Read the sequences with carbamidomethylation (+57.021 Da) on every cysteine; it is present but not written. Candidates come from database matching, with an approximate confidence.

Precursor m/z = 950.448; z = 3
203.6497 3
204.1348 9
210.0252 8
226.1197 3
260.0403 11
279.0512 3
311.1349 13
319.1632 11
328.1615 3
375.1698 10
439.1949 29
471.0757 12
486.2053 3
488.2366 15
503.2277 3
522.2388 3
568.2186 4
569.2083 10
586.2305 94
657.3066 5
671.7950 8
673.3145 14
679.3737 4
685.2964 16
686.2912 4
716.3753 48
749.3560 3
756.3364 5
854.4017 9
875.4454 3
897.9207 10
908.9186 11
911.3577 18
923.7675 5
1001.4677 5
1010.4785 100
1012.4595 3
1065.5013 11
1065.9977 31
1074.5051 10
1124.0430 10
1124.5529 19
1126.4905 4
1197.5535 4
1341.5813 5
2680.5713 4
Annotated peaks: y19²⁺ at 1010.48, b5-NH3 at 586.23, y20-NH3²⁺ at 1066.00, b4-NH3 at 439.19, y21²⁺ M+1 at 1124.55, y8 at 911.36, b6-NH3 at 685.30, b3-NH3 at 311.13, y3 at 319.16, y20-H2O²⁺ at 1065.50, y20²⁺ at 1074.51, y21²⁺ at 1124.04, int(QM[Oxidation]V) at 375.17, y17²⁺ at 897.92, y2 at 204.13, y16²⁺ at 854.40, y14²⁺ at 756.34, y12 at 1341.58, y19-H2O²⁺ at 1001.47, y22²⁺ at 1197.55, y10 at 1126.49, int(QQM[Oxidation]V) at 503.23, b3 at 328.16, int(QP) at 226.12
Potential peptides:
- QAQQM[Oxidation]VQPQSPVAVSQSKPGCYDN[Deamidated]GK (secure)
Mods: oxidation on M5 and deamidation on N24 | Formula: C118H189N35O43S2 | From protein: Fibronectin (FN1, P02751) | Organism: Homo sapiens

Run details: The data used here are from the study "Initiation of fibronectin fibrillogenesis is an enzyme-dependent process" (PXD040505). Sample from Homo sapiens. Peptides were generated by digestion with trypsin. Fragmentation mode: HCD.